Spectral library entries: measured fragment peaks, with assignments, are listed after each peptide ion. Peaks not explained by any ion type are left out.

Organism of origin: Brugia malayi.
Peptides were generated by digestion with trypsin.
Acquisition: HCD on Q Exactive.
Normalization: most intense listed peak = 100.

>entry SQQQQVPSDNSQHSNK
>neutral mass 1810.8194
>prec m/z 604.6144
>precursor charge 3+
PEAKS
101.071; 78 imm Q
110.072; 100 imm H
129.103; 81 y1-H2O
130.086; 30 y1-NH3
131.082; 8 y2++
147.113; 36 y1
188.103; 8 a2
198.088; 12 b2-H2O
199.072; 20 b2-NH3
216.098; 80 b2
244.129; 15 y2-NH3
261.156; 12 y2
282.108; 15 PSD-H2O internal
300.120; 14 PSD internal
327.129; 15 b3-NH3
339.143; 8 HSN internal
344.156; 28 b3
348.188; 20 y3
385.185; 14 QQQ internal
414.160; 12 PSDN internal
455.190; 8 b4-NH3
467.232; 11 y4-H2O
472.216; 16 b4
485.246; 22 y4
548.738; 13 y10-NH3++
557.250; 82 y10++
600.277; 11 b5
606.786; 18 y11++
662.305; 7 y12-NH3++
700.336; 14 y6
725.840; 8 y13-H2O++
726.332; 17 y13-NH3++
790.362; 17 y14-NH3++
798.872; 14 y14++
814.383; 10 y7
929.411; 8 y8
1016.435; 13 y9
1096.476; 12 y10-NH3
1113.492; 68 y10
Probability correct: 99%